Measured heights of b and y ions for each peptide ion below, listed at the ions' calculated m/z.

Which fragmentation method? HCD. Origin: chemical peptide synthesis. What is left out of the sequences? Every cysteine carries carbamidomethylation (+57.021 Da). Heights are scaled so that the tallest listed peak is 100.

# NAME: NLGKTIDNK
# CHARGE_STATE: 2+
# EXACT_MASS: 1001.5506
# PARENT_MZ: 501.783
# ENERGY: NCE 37
m/z (Th)	norm. int.	assignment
147.1128	32	y1+
228.1343	37	b2+
245.1370	2	y4++
261.1557	100	y2+
285.1557	13	b3+
359.7083	4	y6++
376.1827	38	y3+
388.2191	12	y7++
413.2507	3	b4+
444.7611	16	y8++
489.2667	24	y4+
514.2984	9	b5+
590.3144	58	y5+
627.3824	4	b6+
718.4094	13	y6+
742.4094	10	b7+
775.4308	99	y7+
888.5149	5	y8+

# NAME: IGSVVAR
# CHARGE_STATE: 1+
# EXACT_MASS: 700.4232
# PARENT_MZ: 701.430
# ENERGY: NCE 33
m/z (Th)	norm. int.	assignment
171.1128	10	b2+
175.1190	100	y1+
246.1561	9	y2+
258.1448	18	b3+
345.2245	8	y3+
357.2133	38	b4+
456.2816	13	b5+
527.3188	6	b6+

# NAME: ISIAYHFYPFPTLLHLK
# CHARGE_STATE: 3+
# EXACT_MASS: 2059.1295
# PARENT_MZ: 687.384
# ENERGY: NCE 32
m/z (Th)	norm. int.	assignment
147.1128	4	y1+
201.1234	22	b2+
260.1969	7	y2+
385.2445	3	b4+
397.2558	22	y3+
411.2658	31	y7++
416.7213	3	b7++
498.2529	3	b8++
510.3398	12	y4+
546.7793	3	b9++
623.4239	13	y5+
685.3668	10	b6+
719.3637	12	b12++
724.4716	20	y6+
756.9218	6	y12++
821.5244	100	y7+
832.4352	20	b7+
873.9719	4	y14++
900.9772	3	b15++
930.5140	7	y15++
968.5928	7	y8+
974.0300	16	y16++
995.4985	45	b8+
1065.6455	30	y9+
1228.7089	11	y10+
1239.6198	8	b10+
1375.7772	9	y11+
1512.8362	2	y12+
1550.8042	1	b13+

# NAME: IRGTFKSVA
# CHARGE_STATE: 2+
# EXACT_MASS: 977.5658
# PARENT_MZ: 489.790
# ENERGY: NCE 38
m/z (Th)	norm. int.	assignment
189.1234	28	y2+
270.1924	7	b2+
352.2161	11	b6++
395.7321	97	b7++
404.2504	3	y4+
428.2616	10	b4+
445.2664	29	b8++
575.3300	62	b5+
703.4250	100	b6+
790.4570	22	b7+

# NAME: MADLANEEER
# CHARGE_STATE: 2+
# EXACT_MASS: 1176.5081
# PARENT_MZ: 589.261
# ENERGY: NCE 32
m/z (Th)	norm. int.	assignment
175.1190	13	y1+
203.0849	33	b2+
304.1616	10	y2+
318.1118	79	b3+
430.7090	2	y7++
431.1959	6	b4+
433.2041	12	y3+
502.2330	3	b5+
562.2467	13	y4+
676.2897	57	y5+
747.3268	100	y6+
860.4108	38	y7+
975.4378	78	y8+
1046.4749	35	y9+

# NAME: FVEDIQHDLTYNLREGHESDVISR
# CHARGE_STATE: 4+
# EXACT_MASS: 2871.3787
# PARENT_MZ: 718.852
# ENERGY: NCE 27
m/z (Th)	norm. int.	assignment
175.1190	3	y1+
247.1441	25	b2+
262.1510	3	y2+
375.2350	4	y3+
376.1867	3	b3+
474.3035	9	y4+
491.2137	4	b4+
500.2463	3	y9++
558.9446	1	y14+++
589.3304	3	y5+
625.3075	1	b15+++
676.3624	15	y6+
690.0009	3	b17+++
699.3602	3	y12++
714.3505	19	y18+++
733.0151	4	b18+++
756.3817	6	y13++
757.0367	4	y19+++
794.7314	7	y20+++
800.3681	1	b20+++
805.4050	4	y7+
833.0737	21	y21+++
837.9133	9	y14++
871.0856	15	b22+++
876.0879	100	y22+++
888.4372	12	y15++
909.1107	19	y23+++
937.4576	1	b15++
944.9792	7	y16++
1002.4927	10	y17++
1034.4978	3	b17++
1071.0221	10	y18++
1135.0514	1	y19++

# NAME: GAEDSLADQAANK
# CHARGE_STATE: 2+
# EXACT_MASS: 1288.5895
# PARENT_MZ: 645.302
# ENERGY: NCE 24
m/z (Th)	norm. int.	assignment
129.0659	15	b2+
147.1128	7	y1+
258.1085	10	b3+
261.1557	17	y2+
332.1928	16	y3+
373.1354	16	b4+
403.2299	14	y4+
460.1674	16	b5+
531.2885	12	y5+
573.2515	21	b6+
581.2728	13	y11++
616.7913	1	y12++
644.2886	12	b7+
646.3155	49	y6+
717.3526	100	y7+
759.3156	5	b8+
830.4366	36	y8+
887.3741	4	b9+
917.4687	32	y9+
958.4113	6	b10+
1029.4484	6	b11+
1032.4956	34	y10+
1143.4912	6	b12+
1161.5382	5	y11+

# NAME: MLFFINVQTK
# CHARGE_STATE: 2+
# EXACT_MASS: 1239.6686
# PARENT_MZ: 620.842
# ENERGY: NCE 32
m/z (Th)	norm. int.	assignment
147.1128	14	y1+
245.1318	74	b2+
248.1605	10	y2+
376.2191	21	y3+
392.2002	30	b3+
475.2875	17	y4+
539.2687	2	b4+
589.3304	48	y5+
702.4145	76	y6+
849.4828	77	y7+
996.5513	100	y8+
1109.6354	23	y9+

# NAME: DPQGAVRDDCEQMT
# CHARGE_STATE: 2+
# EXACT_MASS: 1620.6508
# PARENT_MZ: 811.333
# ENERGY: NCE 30
m/z (Th)	norm. int.	assignment
120.0655	16	y1+
213.0870	24	b2+
251.1060	50	y2+
341.1456	29	b3+
379.1646	8	y3+
398.1670	24	b4+
420.2039	1	b8++
469.2041	39	b5+
477.7174	3	b9++
508.2072	2	y4+
557.7327	14	b10++
568.2725	19	b6+
622.2540	52	b11++
641.2635	2	y11++
686.2833	100	b12++
705.2928	10	y12++
724.3737	14	b7+
751.8036	17	b13++
753.8192	5	y13++
839.4006	17	b8+
954.4276	18	b9+
1054.3928	20	y8+
1114.4583	18	b10+
1153.4612	19	y9+
1224.4983	8	y10+
1243.5007	64	b11+
1281.5198	45	y11+
1371.5593	57	b12+
1409.5784	7	y12+

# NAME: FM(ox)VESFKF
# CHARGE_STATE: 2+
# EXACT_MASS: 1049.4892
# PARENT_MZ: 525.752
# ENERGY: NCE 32
m/z (Th)	norm. int.	assignment
166.0863	29	y1+
294.1812	59	y2+
295.1111	100	b2+
378.7000	2	y6++
394.1795	23	b3+
441.2496	13	y3+
443.2124	2	b7++
452.2177	13	y7++
523.2221	11	b4+
528.2817	32	y4+
610.2542	9	b5+
657.3243	36	y5+
756.3926	89	y6+
885.4175	2	b7+
903.4280	23	y7+

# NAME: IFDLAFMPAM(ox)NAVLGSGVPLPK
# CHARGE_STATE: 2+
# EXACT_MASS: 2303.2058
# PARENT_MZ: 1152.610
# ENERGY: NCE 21
m/z (Th)	norm. int.	assignment
244.1656	13	y2+
376.1867	6	b3+
454.3024	40	y4+
489.2708	4	b4+
553.3708	1	y5+
560.3079	17	b5+
610.3923	5	y6+
697.4243	2	y7+
707.3763	27	b6+
733.9054	6	y15++
754.4457	13	y8+
799.4257	8	y16++
838.4167	63	b7+
867.5298	8	y9+
872.9598	5	y17++
908.4785	4	y18++
935.4695	2	b8+
965.0204	3	y19++
966.5983	3	y10+
1006.5067	1	b9+
1022.5339	1	y20++
1037.6354	2	y11+
1151.6783	3	y12+
1298.7137	3	y13+
1338.6221	2	b12+
1369.7509	2	y14+
1437.6906	3	b13+
1466.8036	100	y15+
1550.7745	5	b14+
1597.8440	19	y16+
1607.7960	2	b15+
1744.9125	12	y17+
1815.9496	2	y18+
1850.9180	9	b18+

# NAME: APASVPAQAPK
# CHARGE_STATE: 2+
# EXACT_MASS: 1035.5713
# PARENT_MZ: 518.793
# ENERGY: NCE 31
m/z (Th)	norm. int.	assignment
147.1128	5	y1+
169.0972	39	b2+
240.1343	17	b3+
244.1656	14	y2+
306.1792	4	y6++
315.2027	8	y3+
327.1663	9	b4+
426.2347	9	b5+
443.2613	3	y4+
483.2744	50	y10++
514.2984	2	y5+
594.3246	1	b7+
611.3511	100	y6+
710.4196	11	y7+
722.3832	2	b8+
793.4203	1	b9+
797.4516	29	y8+
868.4887	30	y9+
965.5414	2	y10+